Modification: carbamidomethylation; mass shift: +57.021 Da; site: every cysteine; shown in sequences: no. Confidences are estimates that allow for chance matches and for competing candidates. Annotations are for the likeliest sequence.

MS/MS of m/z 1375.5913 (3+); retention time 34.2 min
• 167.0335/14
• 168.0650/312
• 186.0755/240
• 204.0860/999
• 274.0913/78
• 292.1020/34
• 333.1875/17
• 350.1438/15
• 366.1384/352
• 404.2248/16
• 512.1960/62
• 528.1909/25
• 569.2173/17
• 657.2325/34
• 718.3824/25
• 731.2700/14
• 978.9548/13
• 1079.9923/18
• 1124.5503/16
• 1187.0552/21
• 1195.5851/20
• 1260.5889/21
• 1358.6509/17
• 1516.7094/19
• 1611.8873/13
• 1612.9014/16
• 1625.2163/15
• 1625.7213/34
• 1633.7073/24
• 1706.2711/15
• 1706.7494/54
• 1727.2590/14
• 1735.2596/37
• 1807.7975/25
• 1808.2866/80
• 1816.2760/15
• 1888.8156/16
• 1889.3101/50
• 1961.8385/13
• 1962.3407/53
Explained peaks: -
Candidate peptides: no peptide assigned
Precursor neutral mass: 4123.752 Da

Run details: Protease: trypsin. Fragment ions were generated by HCD.